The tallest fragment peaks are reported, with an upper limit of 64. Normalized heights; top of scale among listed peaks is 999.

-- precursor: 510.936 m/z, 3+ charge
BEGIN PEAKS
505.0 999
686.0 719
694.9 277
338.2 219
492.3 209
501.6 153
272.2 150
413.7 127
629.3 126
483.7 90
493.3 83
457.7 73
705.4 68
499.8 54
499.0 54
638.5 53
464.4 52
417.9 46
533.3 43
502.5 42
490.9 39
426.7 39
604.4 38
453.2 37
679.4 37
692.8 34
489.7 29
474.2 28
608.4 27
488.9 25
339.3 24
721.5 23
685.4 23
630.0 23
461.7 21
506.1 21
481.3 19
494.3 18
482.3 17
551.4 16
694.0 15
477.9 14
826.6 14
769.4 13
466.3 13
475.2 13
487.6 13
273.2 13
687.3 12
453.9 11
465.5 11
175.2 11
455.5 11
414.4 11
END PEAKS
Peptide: AAIRPVAM[+15.9949]TADEAAK
Reliability: high
Next best: none
Chemical formula: C64H111N19O22S | Backbone bonds with an ion: 7 of 14 | Source protein: Pyruvate:ferredoxin oxidoreductase (SAMN02745229_01393, A0A1M5XY24) | Residues: 709-723 | Neutral mass: 1529.786 Da | Peptide ends: one end was not made by the enzyme
Peak annotations: 505.0 (precursor-18^3+), 686.0 (y13-18^2+), 694.9 (y13^2+), 492.3 (b5-17), 272.2 (y3-17), 413.7 (b8^2+), 629.3 (y12-18^2+), 493.3 (b5-17 iso1), 705.4 (y7), 499.8 (b10^2+), 638.5 (y12^2+), 464.4 (b9^2+), 533.3 (y5), 426.7 (y8^2+), 604.4 (y6), 679.4 (b7), 608.4 (b6)

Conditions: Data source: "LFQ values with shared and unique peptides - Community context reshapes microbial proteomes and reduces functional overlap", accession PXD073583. Cell pellets sonicated, proteins separated by SDS-PAGE with in-gel digestion, or S-Trap plus basic pH reversed-phase fractionation for pairwise pellets; supernatants enriched with StrataClean beads then gel. C18 nanoLC, CID data-dependent MS/MS on LTQ Orbitrap, Velos Pro or Elite. Experimental condition: medium: YCFA medium. The protease used was trypsin. Tandem mass spectra were obtained by CID. The fragment scans are low resolution (about ±0.5 m/z).